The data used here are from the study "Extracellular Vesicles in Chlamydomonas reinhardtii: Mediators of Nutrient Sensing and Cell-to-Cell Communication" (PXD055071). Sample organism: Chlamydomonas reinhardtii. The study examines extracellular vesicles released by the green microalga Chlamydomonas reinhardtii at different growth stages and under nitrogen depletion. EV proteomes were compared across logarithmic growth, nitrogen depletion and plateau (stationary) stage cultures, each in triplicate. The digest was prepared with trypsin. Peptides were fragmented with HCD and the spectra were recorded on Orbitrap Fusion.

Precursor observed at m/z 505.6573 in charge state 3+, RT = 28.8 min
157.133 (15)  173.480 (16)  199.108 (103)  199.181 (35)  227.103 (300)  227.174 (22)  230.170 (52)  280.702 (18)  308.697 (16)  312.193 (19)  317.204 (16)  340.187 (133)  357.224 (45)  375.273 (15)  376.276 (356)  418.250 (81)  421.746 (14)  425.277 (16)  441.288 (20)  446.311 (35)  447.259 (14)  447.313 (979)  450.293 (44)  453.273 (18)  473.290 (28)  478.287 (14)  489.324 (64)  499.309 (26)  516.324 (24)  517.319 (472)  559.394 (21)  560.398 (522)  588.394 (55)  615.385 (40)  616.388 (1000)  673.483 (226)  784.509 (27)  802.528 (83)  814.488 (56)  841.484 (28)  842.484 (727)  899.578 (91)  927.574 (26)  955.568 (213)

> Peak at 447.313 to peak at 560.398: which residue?
The residue matching the gap of 113.085 is leucine or isoleucine (L/I), residue mass 113.084.

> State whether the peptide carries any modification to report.
Yes, modified as follows: a TMT 6/10/11-plex tag on the N-terminus and a TMT 6/10/11-plex tag on K10.

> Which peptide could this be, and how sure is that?
(+229.16)-STVVPELLAK(+229.16)
Probability correct: 0.99

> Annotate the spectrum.
m/z 616.39: b4
m/z 447.31: y2
m/z 842.48: b6
m/z 560.40: y3
m/z 517.32: b3
m/z 376.28: y1
m/z 227.10: int PE
m/z 673.48: y4
m/z 955.57: b7
m/z 340.19: int PEL
m/z 199.11: int PE-CO
m/z 899.58: y6
m/z 802.53: y5
m/z 418.25: b2
m/z 489.32: a3
m/z 814.49: a6
m/z 588.39: a4
m/z 230.17: intact tag
m/z 450.29: y6²⁺
m/z 199.18: int LL-CO
m/z 784.51: y5-H2O
m/z 499.31: b3-H2O
m/z 927.57: a7
m/z 227.17: int LL
m/z 441.29: y6-H2O²⁺
m/z 280.70: y3²⁺
m/z 453.27: int PELL
m/z 317.20: b1

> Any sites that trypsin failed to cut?
None.

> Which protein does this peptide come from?
60S ribosomal protein L7 (CHLRE_12g537800v5, A0A2K3D598), residues 2 to 11.